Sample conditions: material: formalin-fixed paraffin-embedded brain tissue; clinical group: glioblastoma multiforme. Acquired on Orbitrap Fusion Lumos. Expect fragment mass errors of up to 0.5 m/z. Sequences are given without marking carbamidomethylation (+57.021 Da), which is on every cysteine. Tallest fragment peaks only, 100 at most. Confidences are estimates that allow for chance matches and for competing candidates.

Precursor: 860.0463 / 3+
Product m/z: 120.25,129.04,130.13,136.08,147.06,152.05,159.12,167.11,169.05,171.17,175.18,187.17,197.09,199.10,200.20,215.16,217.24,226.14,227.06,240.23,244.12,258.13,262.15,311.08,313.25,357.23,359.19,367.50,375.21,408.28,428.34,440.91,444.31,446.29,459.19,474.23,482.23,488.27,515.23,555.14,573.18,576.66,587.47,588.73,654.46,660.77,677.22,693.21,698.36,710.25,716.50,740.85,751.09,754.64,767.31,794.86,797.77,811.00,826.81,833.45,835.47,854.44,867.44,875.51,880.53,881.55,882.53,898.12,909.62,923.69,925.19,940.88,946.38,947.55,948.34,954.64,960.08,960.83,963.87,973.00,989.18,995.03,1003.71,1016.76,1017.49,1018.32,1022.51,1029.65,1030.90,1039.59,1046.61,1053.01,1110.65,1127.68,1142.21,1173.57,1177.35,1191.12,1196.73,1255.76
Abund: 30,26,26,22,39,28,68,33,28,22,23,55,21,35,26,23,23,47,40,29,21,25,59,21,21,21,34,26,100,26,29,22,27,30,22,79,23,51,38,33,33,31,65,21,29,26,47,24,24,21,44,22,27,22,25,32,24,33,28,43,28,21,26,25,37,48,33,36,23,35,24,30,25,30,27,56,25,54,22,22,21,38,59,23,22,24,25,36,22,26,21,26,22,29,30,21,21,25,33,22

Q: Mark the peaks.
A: {"147.06": "y1 +K", "262.15": "y2 +D", "375.21": "y3 +I", "488.27": "y4 +I", "587.47": "y5 +V", "716.50": "y6 +E", "1003.71": "y16^2+", "1053.01": "y17^2+ +V", "1196.73": "y20^2+ +GDD", "187.17": "b2 +VS", "244.12": "b3 +G", "359.19": "b4 +D", "474.23": "b5 +D", "573.18": "b6 +V", "357.23": "y3-18", "1029.65": "y9-98", "833.45": "y14-98^2+", "898.12": "y15-98^2+", "954.64": "y16-98^2+", "1191.12": "y21-98^2+", "226.14": "b3-18", "159.12": "a2", "677.22": "y11^2+ or b13-98^2+", "120.25": "imm(F)"}

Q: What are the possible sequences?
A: VSGDDVIEKDS[+79.9663]PES[+79.9663]PFEVIIDK (0.99)

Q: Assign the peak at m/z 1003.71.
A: At m/z 1003.71: y16^2+, corresponding to the last 16 residues (IEKDSPESPFEVIIDK), charge 2+.

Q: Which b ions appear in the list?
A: b2, b3, b4, b5 and b6.